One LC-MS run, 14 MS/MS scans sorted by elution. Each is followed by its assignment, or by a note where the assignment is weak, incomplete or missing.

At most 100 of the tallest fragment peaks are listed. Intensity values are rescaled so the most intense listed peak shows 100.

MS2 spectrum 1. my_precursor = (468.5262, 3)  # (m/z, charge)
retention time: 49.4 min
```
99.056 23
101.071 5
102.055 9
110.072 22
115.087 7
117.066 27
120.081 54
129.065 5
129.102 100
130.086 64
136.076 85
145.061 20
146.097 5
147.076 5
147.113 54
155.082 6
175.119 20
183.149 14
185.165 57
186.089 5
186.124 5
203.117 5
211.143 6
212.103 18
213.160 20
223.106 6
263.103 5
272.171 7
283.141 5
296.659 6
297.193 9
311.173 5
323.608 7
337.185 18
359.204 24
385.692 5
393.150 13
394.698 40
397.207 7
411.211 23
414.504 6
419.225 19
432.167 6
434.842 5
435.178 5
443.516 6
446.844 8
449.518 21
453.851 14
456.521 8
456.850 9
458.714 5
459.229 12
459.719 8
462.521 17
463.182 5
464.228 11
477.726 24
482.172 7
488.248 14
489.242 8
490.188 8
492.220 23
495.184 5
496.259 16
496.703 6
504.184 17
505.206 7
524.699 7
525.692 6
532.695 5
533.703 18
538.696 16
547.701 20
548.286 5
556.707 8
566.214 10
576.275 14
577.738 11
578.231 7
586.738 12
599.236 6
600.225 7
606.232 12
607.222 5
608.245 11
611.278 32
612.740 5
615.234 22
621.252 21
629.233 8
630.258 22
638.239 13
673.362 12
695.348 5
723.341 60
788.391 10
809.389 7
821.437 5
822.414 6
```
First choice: GSSYGVTSTESYK + a calcium ion in place of two protons (+37.947 Da) (site open)
Match probability: 35%
Assigned peaks: 147.113 y1; 397.207 y3; 505.206 y9++; 586.738 y10++; 630.258 y11++; 449.518 y12+++; 145.061 b2; 129.102 y1-H2O; 130.086 y1-NH3; 147.076 y2-NH3++; 496.703 y9-NH3++; 577.738 y10-H2O++; 578.231 y10-NH3++; 621.252 y11-H2O++; 117.066 a2; 462.521 precursor-H2O+++; 136.076 imm Y

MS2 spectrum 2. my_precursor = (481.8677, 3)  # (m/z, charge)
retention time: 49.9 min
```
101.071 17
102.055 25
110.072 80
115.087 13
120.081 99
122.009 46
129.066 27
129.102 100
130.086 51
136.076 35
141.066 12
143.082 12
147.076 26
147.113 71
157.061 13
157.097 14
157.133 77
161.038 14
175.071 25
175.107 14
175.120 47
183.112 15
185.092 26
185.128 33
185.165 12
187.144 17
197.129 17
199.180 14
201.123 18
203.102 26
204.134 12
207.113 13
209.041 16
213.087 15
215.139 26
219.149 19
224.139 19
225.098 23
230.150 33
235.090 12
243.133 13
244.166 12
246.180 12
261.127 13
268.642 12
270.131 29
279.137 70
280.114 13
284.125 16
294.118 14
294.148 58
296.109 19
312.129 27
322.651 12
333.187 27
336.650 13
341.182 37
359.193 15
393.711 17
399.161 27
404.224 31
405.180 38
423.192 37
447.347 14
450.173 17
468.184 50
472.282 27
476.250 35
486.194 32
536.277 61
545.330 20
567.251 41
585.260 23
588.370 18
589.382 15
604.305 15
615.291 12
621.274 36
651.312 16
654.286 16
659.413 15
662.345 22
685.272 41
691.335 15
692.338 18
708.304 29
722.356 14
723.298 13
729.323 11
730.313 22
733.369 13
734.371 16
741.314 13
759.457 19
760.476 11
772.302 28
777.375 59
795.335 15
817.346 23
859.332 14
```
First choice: SSHSSVSSC(mmts)LEM(ox)K
Match probability: 99%
Assigned peaks: 147.113 y1; 294.148 y2; 423.192 y3; 536.277 y4; 268.642 y4++; 685.272 y5; 772.302 y6; 859.332 y7; 175.071 b2; 312.129 b3; 399.161 b4; 486.194 b5; 585.260 b6; 336.650 b7++; 129.102 y1-H2O; 130.086 y1-NH3; 230.150 y2-CH4SO; 359.193 y3-CH4SO; 405.180 y3-H2O; 621.274 y5-CH4SO; 708.304 y6-CH4SO; 795.335 y7-CH4SO; 157.061 b2-H2O; 294.118 b3-H2O; 468.184 b5-H2O; 567.251 b6-H2O; 284.125 b6-H2O++; 654.286 b7-H2O; 741.314 b8-H2O; 147.076 a2; 102.055 imm E; 110.072 imm H

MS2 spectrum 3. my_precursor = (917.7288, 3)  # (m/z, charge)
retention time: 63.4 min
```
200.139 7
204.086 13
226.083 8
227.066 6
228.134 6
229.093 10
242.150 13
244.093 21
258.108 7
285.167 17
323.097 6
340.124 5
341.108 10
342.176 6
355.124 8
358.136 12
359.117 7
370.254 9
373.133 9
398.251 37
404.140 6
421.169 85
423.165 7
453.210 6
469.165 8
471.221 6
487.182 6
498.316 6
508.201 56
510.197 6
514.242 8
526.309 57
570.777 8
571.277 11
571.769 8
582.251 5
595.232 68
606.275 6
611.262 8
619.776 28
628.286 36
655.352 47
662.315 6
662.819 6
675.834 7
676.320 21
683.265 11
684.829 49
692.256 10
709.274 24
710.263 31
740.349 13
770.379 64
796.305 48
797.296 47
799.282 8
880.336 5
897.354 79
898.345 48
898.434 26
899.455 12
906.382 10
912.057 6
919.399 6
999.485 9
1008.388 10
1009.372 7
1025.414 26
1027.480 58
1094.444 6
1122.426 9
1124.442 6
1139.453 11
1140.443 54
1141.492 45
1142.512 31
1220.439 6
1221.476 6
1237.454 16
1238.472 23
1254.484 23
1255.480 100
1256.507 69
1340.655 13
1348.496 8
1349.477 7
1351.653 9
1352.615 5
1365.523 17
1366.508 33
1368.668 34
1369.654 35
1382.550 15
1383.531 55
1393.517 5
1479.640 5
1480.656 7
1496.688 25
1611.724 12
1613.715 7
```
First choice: RQLQEDQENNLQDN(deam)QTSNSSPC(mmts)R
Match probability: 90%
Assigned peaks: 421.169 y3; 508.201 y4; 595.232 y5; 709.274 y6; 796.305 y7; 897.354 y8; 1025.414 y9; 1140.443 y10; 1383.531 y12; 285.167 b2; 398.251 b3; 526.309 b4; 655.352 b5; 770.379 b6; 898.434 b7; 1027.480 b8; 514.242 b8++; 628.286 b10++; 684.829 b11++; 1611.724 b13; 404.140 y3-NH3; 880.336 y8-NH3; 1008.388 y9-NH3; 1122.426 y10-H2O; 1237.454 y11-H2O; 1365.523 y12-H2O; 1366.508 y12-NH3; 683.265 y12-H2O++; 619.776 b10-NH3++; 676.320 b11-NH3++; 740.349 b12-NH3++; 919.399 b15-NH3++; 370.254 a3; 498.316 a4; 999.485 a8; 912.057 precursor-NH3+++; 200.139 internal NL-CO; 228.134 internal NL; 229.093 internal NN; 242.150 internal QL; 244.093 internal DQ; 258.108 internal QE; 340.124 internal ENN-H2O; 342.176 internal NNL; 355.124 internal QED-H2O; 358.136 internal ENN; 359.117 internal QDN(deam); 373.133 internal QED; 471.221 internal ENNL; 487.182 internal DQEN

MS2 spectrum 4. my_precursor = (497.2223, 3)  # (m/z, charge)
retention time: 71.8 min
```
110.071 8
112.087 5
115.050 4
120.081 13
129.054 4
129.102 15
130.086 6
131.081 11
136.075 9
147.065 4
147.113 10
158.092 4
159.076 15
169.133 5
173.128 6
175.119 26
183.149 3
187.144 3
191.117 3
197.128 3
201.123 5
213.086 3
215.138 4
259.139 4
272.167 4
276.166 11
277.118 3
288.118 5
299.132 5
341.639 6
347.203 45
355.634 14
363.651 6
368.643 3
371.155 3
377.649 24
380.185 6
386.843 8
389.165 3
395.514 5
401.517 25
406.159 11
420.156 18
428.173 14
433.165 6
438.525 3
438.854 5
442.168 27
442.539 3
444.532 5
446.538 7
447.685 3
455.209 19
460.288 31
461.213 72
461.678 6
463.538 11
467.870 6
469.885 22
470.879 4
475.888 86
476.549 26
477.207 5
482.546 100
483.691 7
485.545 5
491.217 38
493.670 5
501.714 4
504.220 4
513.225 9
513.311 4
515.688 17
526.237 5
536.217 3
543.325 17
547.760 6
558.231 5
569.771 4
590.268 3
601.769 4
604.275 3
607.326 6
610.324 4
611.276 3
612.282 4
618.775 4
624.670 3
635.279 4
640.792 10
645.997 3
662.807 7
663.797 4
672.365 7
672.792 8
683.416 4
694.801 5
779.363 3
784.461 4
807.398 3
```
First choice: TGETVVEEM(ox)IATR with a calcium ion in place of two protons (+37.947 Da) (unlocalised)
Match probability: 90%
Assigned peaks: 175.119 y1; 276.166 y2; 347.203 y3; 460.288 y4; 607.326 y5; 501.714 y8++; 601.769 y10++; 401.517 y10+++; 444.532 y11+++; 694.801 y12++; 463.538 y12+++; 159.076 b2; 288.118 b3; 389.165 b4; 158.092 y1-NH3; 259.139 y2-NH3; 543.325 y5-CH4SO; 672.365 y6-CH4SO; 569.771 y10-CH4SO++; 662.807 y12-CH4SO++; 371.155 b4-H2O; 131.081 a2; 475.888 precursor-CH4SO+++; 491.217 precursor-H2O+++; 112.087 imm R-NH3

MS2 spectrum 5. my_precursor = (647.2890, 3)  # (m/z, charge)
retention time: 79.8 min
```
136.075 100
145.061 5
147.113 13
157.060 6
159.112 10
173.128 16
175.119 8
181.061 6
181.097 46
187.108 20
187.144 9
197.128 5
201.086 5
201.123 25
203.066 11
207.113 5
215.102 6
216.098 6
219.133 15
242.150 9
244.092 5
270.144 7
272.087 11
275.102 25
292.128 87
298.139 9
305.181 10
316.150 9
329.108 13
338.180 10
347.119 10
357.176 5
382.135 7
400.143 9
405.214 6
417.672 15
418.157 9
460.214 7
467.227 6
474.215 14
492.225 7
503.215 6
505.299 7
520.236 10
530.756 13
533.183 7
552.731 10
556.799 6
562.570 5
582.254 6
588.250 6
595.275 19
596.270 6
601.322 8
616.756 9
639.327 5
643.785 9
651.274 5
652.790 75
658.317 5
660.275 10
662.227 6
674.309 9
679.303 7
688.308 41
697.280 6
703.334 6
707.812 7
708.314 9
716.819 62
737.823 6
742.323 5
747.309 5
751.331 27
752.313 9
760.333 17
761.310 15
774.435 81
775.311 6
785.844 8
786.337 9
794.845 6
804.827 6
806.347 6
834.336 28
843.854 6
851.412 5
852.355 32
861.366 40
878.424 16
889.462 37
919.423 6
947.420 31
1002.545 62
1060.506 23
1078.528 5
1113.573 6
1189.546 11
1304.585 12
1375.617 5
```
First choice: LSHEDDHILEDAGSSDIS
Match probability: 99%
Assigned peaks: 219.133 y2; 201.123 b2; 338.180 b3; 467.227 b4; 582.254 b5; 697.280 b6; 834.336 b7; 417.672 b7++; 947.420 b8; 474.215 b8++; 1060.506 b9; 530.756 b9++; 1189.546 b10; 595.275 b10++; 1304.585 b11; 652.790 b11++; 1375.617 b12; 688.308 b12++; 716.819 b13++; 760.333 b14++; 861.366 b16++; 316.150 y3-H2O; 643.785 b11-H2O++; 679.303 b12-H2O++; 707.812 b13-H2O++; 751.331 b14-H2O++; 794.845 b15-H2O++; 852.355 b16-H2O++; 173.128 a2; 919.423 a8; 216.098 internal AGS; 244.092 internal DAG; 347.119 internal GSSD; 382.135 internal HED; 708.314 b13-H2O++ isotope

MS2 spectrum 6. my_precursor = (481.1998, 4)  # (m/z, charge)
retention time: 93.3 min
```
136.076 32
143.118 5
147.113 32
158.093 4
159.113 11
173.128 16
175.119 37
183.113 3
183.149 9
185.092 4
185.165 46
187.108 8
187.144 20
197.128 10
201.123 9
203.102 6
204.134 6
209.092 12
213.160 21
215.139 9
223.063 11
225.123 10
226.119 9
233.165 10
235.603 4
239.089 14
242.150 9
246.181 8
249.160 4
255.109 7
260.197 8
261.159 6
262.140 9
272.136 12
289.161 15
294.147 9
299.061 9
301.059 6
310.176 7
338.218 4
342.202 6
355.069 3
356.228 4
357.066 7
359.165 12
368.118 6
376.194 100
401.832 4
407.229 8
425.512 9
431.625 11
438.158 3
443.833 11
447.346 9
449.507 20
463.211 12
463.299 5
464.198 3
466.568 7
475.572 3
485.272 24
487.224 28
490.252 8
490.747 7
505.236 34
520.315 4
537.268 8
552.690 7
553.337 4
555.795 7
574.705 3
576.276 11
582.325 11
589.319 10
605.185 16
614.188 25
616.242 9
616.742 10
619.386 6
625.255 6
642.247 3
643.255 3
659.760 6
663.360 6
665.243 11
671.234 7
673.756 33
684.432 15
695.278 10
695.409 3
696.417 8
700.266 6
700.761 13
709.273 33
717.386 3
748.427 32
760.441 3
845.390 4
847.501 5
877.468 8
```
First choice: NKIEPLGYC(mmts)EDAESNR with a calcium ion in place of two protons (+37.947 Da); the site is not settled
Match probability: 90%
Assigned peaks: 175.119 y1; 289.161 y2; 376.194 y3; 505.236 y4; 576.276 y5; 614.188 y10++; 356.228 b3; 485.272 b4; 582.325 b5; 695.409 b6; 616.242 b10++; 673.756 b11++; 709.273 b12++; 158.093 y1-NH3; 272.136 y2-NH3; 359.165 y3-NH3; 487.224 y4-H2O; 605.185 y10-H2O++; 226.119 b2-NH3; 338.218 b3-H2O; 665.243 b11-NH3++; 700.266 b12-H2O++; 700.761 b12-NH3++; 136.076 imm Y; 616.742 b10++ isotope

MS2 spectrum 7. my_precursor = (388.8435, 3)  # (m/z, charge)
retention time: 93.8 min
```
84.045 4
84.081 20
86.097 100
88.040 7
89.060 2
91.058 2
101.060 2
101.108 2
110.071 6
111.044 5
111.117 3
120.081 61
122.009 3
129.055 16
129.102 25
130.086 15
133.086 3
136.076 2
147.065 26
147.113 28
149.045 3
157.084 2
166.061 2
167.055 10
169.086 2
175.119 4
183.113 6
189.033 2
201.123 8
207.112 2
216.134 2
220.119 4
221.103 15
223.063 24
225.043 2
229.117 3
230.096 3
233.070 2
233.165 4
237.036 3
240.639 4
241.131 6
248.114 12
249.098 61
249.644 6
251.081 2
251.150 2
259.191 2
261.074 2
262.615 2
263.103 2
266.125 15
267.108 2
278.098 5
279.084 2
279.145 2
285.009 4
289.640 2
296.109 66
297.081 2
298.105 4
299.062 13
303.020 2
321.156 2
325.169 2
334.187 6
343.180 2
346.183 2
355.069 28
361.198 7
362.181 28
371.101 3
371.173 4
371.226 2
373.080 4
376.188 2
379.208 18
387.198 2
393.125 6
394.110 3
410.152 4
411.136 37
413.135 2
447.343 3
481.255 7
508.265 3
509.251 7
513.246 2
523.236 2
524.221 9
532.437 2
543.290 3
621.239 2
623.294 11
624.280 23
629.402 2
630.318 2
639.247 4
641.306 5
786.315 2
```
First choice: QHLFDLN(deam)C(mmts)K
Match probability: 99%
Assigned peaks: 147.113 y1; 296.109 y2; 411.136 y3; 524.221 y4; 262.615 y4++; 639.247 y5; 786.315 y6; 266.125 b2; 379.208 b3; 641.306 b5; 321.156 b5++; 129.102 y1-H2O; 130.086 y1-NH3; 278.098 y2-H2O; 279.084 y2-NH3; 393.125 y3-H2O; 394.110 y3-NH3; 621.239 y5-H2O; 248.114 b2-H2O; 249.098 b2-NH3; 361.198 b3-H2O; 362.181 b3-NH3; 508.265 b4-H2O; 509.251 b4-NH3; 623.294 b5-H2O; 624.280 b5-NH3; 201.123 internal DL-CO; 229.117 internal DL; 251.150 internal HL; 263.103 internal FD; 376.188 internal LFD; 513.246 internal HLFD; 84.045 imm Q-NH3; 84.081 imm K-NH3; 86.097 imm L/I; 88.040 imm D; 101.108 imm K; 110.071 imm H; 120.081 imm F

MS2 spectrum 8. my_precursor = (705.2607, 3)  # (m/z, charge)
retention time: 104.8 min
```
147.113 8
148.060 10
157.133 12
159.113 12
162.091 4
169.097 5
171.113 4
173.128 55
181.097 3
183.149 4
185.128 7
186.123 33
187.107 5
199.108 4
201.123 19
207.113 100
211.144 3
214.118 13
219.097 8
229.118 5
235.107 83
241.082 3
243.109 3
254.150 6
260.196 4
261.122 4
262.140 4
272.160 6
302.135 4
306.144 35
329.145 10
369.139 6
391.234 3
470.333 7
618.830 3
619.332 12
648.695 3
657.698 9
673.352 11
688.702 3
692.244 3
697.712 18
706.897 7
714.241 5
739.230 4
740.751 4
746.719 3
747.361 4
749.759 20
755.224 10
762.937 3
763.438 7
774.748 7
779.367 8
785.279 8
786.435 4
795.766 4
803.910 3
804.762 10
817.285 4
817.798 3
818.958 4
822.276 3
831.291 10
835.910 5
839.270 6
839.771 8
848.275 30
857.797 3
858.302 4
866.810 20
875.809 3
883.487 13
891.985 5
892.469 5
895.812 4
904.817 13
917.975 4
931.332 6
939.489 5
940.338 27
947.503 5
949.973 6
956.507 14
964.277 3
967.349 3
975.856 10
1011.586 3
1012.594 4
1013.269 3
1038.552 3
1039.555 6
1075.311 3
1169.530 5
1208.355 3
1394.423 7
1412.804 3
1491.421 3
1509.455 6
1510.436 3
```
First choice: YAALSVDGEDENEGEDYAE with a calcium ion in place of two protons (+37.947 Da); the site is not settled
Match probability: 40%
Assigned peaks: 148.060 y1; 219.097 y2; 964.277 y8; 1208.355 y10; 1394.423 y12; 1509.455 y13; 235.107 b2; 306.144 b3; 1075.311 y9-H2O; 1491.421 y13-H2O; 207.113 a2; 254.150 internal ALS-H2O; 272.160 internal ALS; 302.135 internal SVD

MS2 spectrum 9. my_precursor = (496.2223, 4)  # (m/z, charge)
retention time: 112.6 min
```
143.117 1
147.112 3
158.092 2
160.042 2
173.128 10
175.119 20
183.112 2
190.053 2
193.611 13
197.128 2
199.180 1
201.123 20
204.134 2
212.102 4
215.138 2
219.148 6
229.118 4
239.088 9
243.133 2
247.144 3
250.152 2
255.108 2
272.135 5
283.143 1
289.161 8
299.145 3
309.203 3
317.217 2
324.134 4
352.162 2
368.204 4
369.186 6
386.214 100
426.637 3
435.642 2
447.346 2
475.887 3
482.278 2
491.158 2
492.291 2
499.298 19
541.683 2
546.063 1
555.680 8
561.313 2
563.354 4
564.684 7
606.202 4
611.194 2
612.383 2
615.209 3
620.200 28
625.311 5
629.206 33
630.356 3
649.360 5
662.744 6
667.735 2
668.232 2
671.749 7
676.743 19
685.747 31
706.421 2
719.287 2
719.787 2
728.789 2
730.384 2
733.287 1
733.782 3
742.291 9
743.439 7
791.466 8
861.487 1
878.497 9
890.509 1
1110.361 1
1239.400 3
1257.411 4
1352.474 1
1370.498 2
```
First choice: ESGNDTIDEEELILPNR + a calcium ion in place of two protons (+37.947 Da) (site open)
Match probability: 40%
Assigned peaks: 175.119 y1; 289.161 y2; 386.214 y3; 193.611 y3++; 499.298 y4; 250.152 y4++; 612.383 y5; 1257.411 b11; 1370.498 b12; 158.092 y1-NH3; 272.135 y2-NH3; 368.204 y3-H2O; 369.186 y3-NH3; 1110.361 b10-H2O; 1239.400 b11-H2O; 1352.474 b12-H2O

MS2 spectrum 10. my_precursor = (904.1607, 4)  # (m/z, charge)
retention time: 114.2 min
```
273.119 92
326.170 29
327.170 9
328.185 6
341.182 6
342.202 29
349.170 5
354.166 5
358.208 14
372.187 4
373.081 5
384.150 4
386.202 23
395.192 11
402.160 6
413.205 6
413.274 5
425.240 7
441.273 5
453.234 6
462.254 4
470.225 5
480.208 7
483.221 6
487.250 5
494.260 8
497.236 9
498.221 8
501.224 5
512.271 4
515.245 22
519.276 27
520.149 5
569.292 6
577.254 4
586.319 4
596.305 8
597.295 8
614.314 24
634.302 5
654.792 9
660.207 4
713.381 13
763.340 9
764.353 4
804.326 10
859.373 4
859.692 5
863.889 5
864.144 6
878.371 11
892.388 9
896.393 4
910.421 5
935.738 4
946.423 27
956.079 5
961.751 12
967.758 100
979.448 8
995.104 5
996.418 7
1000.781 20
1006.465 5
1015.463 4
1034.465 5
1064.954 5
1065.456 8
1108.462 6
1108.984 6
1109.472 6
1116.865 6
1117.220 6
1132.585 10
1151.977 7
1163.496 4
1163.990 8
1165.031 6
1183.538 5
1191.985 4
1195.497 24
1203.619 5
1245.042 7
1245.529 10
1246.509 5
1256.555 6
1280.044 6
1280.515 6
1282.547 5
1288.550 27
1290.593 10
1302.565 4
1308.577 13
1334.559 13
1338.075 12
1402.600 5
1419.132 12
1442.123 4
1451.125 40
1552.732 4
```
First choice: SGQIEVVPEVSVSSSHSSVSSC(mmts)LEM(ox)KDEDGLDSK
Match probability: 99%
Assigned peaks: 349.170 y3; 462.254 y4; 519.276 y5; 634.302 y6; 763.340 y7; 878.371 y8; 1006.465 y9; 577.254 y10++; 1282.547 y11; 996.418 y18++; 1064.954 y19++; 1108.462 y20++; 1151.977 y21++; 1195.497 y22++; 1245.042 y23++; 1288.550 y24++; 859.373 y24+++; 1338.075 y25++; 892.388 y25+++; 1402.600 y26++; 1451.125 y27++; 967.758 y27+++; 1000.781 y28+++; 273.119 b3; 386.202 b4; 515.245 b5; 614.314 b6; 713.381 b7; 1163.496 y22-CH4SO++; 1280.044 y24-NH3++; 1419.132 y27-CH4SO++; 1442.123 y27-H2O++; 497.236 b5-H2O; 498.221 b5-NH3; 596.305 b6-H2O; 597.295 b6-NH3; 358.208 a4; 487.250 a5; 586.319 a6; 326.170 internal VPE; 328.185 internal EVV; 342.202 internal IEV; 413.205 internal PEVS; 425.240 internal EVVP; 441.273 internal IEVV; 512.271 internal PEVSV; 1065.456 y19++ isotope; 1163.990 y22-CH4SO++ isotope

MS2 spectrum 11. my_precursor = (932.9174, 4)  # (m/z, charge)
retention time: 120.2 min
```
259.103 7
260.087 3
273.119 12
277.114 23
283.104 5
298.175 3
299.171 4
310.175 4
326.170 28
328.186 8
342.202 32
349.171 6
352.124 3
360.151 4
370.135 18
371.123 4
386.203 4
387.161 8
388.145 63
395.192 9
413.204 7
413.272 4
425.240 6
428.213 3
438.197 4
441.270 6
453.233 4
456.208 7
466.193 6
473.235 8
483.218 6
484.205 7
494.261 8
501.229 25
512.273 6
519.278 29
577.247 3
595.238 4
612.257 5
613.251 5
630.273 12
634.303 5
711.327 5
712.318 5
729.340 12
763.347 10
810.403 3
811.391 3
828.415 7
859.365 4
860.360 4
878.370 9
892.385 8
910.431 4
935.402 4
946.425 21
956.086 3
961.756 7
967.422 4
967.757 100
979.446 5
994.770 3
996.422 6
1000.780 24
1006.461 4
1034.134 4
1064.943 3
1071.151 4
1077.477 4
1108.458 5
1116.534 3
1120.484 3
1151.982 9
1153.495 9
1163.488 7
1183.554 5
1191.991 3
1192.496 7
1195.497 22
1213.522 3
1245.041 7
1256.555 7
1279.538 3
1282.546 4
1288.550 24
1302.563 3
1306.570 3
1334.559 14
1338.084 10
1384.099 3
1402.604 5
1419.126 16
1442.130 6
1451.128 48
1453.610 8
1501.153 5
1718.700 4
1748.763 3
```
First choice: N(deam)SGQIEVVPEVSVSSSHSSVSSC(mmts)LEM(ox)KDEDGLDSK
Match probability: 50%
Competing matches: NSGQ(deam)IEVVPEVSVSSSHSSVSSC(mmts)LEM(ox)KDEDGLDSK (prob. 45%)
The site of the modification is ambiguous.
Assigned peaks (first sequence): 349.171 y3; 519.278 y5; 634.303 y6; 763.347 y7; 878.370 y8; 1006.461 y9; 1153.495 y10; 577.247 y10++; 1282.546 y11; 1718.700 y15; 996.422 y18++; 1064.943 y19++; 1108.458 y20++; 1151.982 y21++; 1195.497 y22++; 1245.041 y23++; 1288.550 y24++; 859.365 y24+++; 1338.084 y25++; 892.385 y25+++; 1402.604 y26++; 935.402 y26+++; 1451.128 y27++; 967.757 y27+++; 1000.780 y28+++; 260.087 b3; 388.145 b4; 501.229 b5; 630.273 b6; 729.340 b7; 828.415 b8; 860.360 y8-H2O; 1163.488 y22-CH4SO++; 1279.538 y24-H2O++; 1419.126 y27-CH4SO++; 1442.130 y27-H2O++; 370.135 b4-H2O; 371.123 b4-NH3; 483.218 b5-H2O; 484.205 b5-NH3; 612.257 b6-H2O; 613.251 b6-NH3; 711.327 b7-H2O; 712.318 b7-NH3; 810.403 b8-H2O; 811.391 b8-NH3; 360.151 a4; 473.235 a5; 273.119 internal SGQ; 299.171 internal GQI; 310.175 internal EVV-H2O; 326.170 internal VPE; 328.186 internal EVV; 342.202 internal IEV; 386.203 internal SGQI; 413.204 internal PEVS; 425.240 internal EVVP; 428.213 internal GQIE; 441.270 internal IEVV; 512.273 internal PEVSV

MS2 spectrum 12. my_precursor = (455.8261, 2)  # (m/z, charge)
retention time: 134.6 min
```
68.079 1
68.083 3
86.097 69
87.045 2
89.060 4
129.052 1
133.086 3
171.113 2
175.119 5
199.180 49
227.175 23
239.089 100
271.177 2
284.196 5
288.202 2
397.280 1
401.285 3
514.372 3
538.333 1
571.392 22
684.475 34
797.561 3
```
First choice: LLLGLIIR
Match probability: 99%
Assigned peaks: 175.119 y1; 288.202 y2; 401.285 y3; 514.372 y4; 571.392 y5; 684.475 y6; 797.561 y7; 227.175 b2; 397.280 b4; 271.177 y2-NH3; 199.180 a2; 171.113 internal LG; 284.196 internal LLG; 86.097 imm L/I

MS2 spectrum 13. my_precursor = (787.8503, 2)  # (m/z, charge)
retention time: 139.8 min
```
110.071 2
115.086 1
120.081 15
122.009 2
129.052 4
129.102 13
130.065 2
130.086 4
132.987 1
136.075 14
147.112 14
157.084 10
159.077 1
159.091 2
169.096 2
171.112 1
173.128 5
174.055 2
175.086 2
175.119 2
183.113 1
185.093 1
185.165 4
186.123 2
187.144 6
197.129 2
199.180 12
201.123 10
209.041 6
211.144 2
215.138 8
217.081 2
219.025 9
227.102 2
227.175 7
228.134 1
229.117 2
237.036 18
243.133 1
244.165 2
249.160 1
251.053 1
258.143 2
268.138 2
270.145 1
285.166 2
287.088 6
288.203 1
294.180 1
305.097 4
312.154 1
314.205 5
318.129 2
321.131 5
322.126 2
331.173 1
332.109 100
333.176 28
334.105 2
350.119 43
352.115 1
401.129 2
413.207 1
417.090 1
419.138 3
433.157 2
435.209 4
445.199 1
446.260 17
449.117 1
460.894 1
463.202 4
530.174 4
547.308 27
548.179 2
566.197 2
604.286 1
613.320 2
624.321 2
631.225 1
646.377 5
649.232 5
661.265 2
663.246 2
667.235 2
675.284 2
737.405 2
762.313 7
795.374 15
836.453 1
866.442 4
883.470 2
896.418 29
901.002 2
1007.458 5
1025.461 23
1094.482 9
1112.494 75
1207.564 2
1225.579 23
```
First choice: C(mmts)SLLSETC(mmts)VTIGEK
Match probability: 99%
Assigned peaks: 147.112 y1; 333.176 y3; 446.260 y4; 547.308 y5; 646.377 y6; 795.374 y7; 896.418 y8; 1025.461 y9; 1112.494 y10; 1225.579 y11; 237.036 b2; 350.119 b3; 463.202 b4; 129.102 y1-H2O; 130.086 y1-NH3; 258.143 y2-H2O; 1007.458 y9-H2O; 1094.482 y10-H2O; 1207.564 y11-H2O; 604.286 y11-H2O++; 219.025 b2-H2O; 332.109 b3-H2O; 661.265 b6-H2O; 762.313 b7-H2O; 122.009 a1; 209.041 a2; 322.126 a3; 435.209 a4; 171.112 internal IG; 173.128 internal SL-CO; 183.113 internal SL-H2O; 187.144 internal TI-CO; 197.129 internal TI-H2O; 199.180 internal LL-CO; 201.123 internal SL; 215.138 internal TI; 217.081 internal SE; 227.175 internal LL; 251.053 internal TC(mmts); 314.205 internal SLL; 318.129 internal SET

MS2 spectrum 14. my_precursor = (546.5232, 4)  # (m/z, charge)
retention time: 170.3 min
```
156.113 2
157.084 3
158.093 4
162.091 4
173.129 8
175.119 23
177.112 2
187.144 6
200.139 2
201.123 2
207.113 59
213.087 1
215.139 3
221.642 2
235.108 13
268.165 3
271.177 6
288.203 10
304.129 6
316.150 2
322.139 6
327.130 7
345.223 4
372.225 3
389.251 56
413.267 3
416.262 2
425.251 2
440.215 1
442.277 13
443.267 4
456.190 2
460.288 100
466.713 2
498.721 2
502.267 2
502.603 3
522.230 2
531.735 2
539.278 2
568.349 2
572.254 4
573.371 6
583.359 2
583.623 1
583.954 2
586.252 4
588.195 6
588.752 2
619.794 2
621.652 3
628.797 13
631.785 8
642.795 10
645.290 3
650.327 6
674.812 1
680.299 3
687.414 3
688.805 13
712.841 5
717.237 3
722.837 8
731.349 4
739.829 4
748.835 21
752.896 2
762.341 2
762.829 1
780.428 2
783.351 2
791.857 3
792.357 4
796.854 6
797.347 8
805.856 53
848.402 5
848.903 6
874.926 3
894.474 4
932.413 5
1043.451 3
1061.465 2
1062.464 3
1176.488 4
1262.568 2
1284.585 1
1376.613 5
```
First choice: SFSLDEPPLFIPDNIATIR plus a calcium ion in place of two protons (+37.947 Da), site not determined
Match probability: 90%
Assigned peaks: 175.119 y1; 288.203 y2; 389.251 y3; 460.288 y4; 573.371 y5; 687.414 y6; 874.926 y15++; 235.108 b2; 322.139 b3; 588.195 b5; 717.237 b6; 1284.585 b11; 158.093 y1-NH3; 271.177 y2-NH3; 372.225 y3-NH3; 442.277 y4-H2O; 221.642 y4-H2O++; 304.129 b3-H2O; 207.113 a2; 173.129 internal SL-CO; 187.144 internal TI-CO; 201.123 internal SL; 213.087 internal PD; 215.139 internal TI; 327.130 internal PDN; 440.215 internal IPDN; 568.349 internal PPLFI

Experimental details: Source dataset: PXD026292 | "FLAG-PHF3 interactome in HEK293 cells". Derived from Homo sapiens. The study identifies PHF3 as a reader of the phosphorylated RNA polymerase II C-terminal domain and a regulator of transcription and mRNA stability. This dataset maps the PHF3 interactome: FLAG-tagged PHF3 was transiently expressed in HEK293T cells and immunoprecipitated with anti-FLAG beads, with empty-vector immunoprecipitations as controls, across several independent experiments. Sample details: strain: HEK293T; material: cells (anti-FLAG immunoprecipitate); time: 48 h after transfection. The protease used was trypsin. Fragmentation: HCD; instrument: Q Exactive.